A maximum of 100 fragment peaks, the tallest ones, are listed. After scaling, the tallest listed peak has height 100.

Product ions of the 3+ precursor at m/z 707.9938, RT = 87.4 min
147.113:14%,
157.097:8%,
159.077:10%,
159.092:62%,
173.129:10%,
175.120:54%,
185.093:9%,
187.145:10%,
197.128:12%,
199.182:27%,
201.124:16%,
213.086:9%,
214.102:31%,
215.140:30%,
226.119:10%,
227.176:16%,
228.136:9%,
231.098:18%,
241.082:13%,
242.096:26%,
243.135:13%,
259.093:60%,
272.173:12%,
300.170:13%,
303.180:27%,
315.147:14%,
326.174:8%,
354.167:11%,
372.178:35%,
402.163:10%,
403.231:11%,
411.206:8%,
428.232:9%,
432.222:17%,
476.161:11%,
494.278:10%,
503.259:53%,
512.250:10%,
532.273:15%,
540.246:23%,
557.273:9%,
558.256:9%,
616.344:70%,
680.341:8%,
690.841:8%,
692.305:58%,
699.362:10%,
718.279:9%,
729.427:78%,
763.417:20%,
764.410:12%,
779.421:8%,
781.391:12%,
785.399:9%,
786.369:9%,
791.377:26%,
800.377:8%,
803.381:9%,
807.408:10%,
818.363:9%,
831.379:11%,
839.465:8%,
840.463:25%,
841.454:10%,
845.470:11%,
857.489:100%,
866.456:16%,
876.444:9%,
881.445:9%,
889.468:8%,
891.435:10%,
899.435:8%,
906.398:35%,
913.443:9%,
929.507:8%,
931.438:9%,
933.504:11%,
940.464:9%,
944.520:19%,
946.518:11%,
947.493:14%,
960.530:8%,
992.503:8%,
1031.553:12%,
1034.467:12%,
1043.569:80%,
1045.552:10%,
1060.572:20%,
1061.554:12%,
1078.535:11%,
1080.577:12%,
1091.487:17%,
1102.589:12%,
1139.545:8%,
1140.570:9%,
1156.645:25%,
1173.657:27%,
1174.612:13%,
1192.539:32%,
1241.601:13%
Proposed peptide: EIWEC[Carbamidomethyl]LVTGQDVC[Carbamidomethyl]ELDR [0.98]
Elemental formula: C89H140N24O32S2 | Error: +4.2 ppm | Intensity explained: 25% | Bond coverage: 13 of 16 | From protein: Ubiquitin carboxyl-terminal hydrolase 24 (USP24, Q9UPU5) | Protein positions: 733-749 | Taxon: Homo sapiens | Order not fixed by the main ion series: E1-I2, W3-E4, L15-D16
Peak identities: 159.092 = imm W | 175.120 = y1 | 215.140 = a2 | 243.135 = b2 | 402.163 = internal-TGQD | 403.231 = y3 | 411.206 = b3-H2O | 476.161 = internal-WEC[Carbamidomethyl] | 532.273 = y4 | 540.246 = b4-H2O | 558.256 = b4 | 692.305 = y5 | 718.279 = b5 | 791.377 = y6 | 803.381 = a6 | 831.379 = b6 | 906.398 = y7 | 1034.467 = y8 | 1091.487 = y9 | 1192.539 = y10

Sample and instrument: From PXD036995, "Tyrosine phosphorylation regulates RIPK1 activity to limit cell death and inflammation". The biological source of the sample is Homo sapiens. Sample conditions: strain: HEK293T; material: cells; genotype: overexpression of Flag-tagged human RIPK1; treatment: anti-Flag pull-down of Flag-RIPK1; extract: anti-Flag immunoprecipitate, in-gel tryptic digest. Peptides were produced with trypsin as the protease. Instrument: Orbitrap Fusion (fragmentation by HCD).